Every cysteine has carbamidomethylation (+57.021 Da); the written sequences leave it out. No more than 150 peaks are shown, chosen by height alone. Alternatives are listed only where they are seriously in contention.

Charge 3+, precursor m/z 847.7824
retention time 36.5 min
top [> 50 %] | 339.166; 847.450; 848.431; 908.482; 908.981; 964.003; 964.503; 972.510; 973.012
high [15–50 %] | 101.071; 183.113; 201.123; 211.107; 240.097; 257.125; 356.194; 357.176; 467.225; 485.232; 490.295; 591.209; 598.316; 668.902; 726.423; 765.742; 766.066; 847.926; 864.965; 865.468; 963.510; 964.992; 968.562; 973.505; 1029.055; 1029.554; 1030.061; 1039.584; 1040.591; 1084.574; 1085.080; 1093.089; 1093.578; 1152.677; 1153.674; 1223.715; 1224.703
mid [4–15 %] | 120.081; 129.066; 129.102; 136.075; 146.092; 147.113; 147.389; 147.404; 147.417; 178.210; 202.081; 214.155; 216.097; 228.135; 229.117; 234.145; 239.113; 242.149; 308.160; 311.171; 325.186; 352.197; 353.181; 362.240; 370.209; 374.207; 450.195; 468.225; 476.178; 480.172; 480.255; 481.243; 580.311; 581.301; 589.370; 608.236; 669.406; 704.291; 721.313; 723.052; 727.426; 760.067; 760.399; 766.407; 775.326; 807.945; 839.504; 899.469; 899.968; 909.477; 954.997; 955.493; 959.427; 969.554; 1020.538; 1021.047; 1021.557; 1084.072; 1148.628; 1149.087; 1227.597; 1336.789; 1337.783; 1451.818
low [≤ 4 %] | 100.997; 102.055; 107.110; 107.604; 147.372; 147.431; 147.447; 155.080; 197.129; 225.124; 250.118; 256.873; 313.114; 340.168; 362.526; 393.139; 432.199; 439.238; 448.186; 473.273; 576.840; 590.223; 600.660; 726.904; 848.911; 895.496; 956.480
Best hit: EVQQIQSNYDIAIAELHVQKSK
Estimated probability: 99%
Modifications: none
Elemental formula: C111H181N31O37
Share of listed intensity explained: 72%
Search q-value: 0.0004
Marked peaks:
101.071	Q immonium
102.055	a1
129.102	y1-H2O
136.075	Y immonium
147.113	y1
201.123	a2
202.081	internal SN
211.107	b2-H2O
214.155	internal QI-CO
216.097	internal QS
228.135	internal VQ
229.117	b2
234.145	y2
242.149	internal QI
257.125	internal QQ
339.166	b3-H2O
340.168	b3-H2O M+1
356.194	internal VQQ
357.176	b3
362.240	y3
370.209	internal QQI
393.139	internal NYD
467.225	b4-H2O
468.225	b4-H2O M+1
473.273	y4-NH3
480.172	internal SNYD
485.232	b4
490.295	y4
576.840	y10^2+
580.311	b5-H2O
581.301	b5-NH3
589.370	y5
598.316	b5
668.902	y12^2+
669.406	y12^2+ M+1
726.423	y6
727.426	y6 M+1
807.945	y14^2+
839.504	y7
864.965	y15^2+
865.468	y15^2+ M+1
899.469	y16-H2O^2+
899.968	y16-H2O^2+ M+1
908.482	y16^2+
908.981	y16^2+ M+1
909.477	y16^2+ M+2
963.510	y17-H2O^2+
964.003	y17-NH3^2+
964.503	y17-NH3^2+ M+1
964.992	y17-NH3^2+ M+2
968.562	y8
969.554	y8 M+1
972.510	y17^2+
973.012	y17^2+ M+1
973.505	y17^2+ M+2
1020.538	y18-NH3^2+
1021.047	y18-NH3^2+ M+1
1021.557	y18-NH3^2+ M+2
1029.055	y18^2+
1029.554	y18^2+ M+1
1030.061	y18^2+ M+2
1039.584	y9
1040.591	y9 M+1
1084.072	y19-H2O^2+
1084.574	y19-NH3^2+
1085.080	y19-NH3^2+ M+1
1093.089	y19^2+
1093.578	y19^2+ M+1
1152.677	y10
1153.674	y10 M+1
1223.715	y11
1224.703	y11 M+1
1336.789	y12
1337.783	y12 M+1
1451.818	y13

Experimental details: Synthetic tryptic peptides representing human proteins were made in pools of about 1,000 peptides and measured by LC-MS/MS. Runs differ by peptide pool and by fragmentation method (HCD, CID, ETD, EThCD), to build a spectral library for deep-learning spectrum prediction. The sample: run type: standard; material: synthetic tryptic peptide pool. These are HCD spectra acquired on Orbitrap Fusion ETD. Origin: chemical peptide synthesis.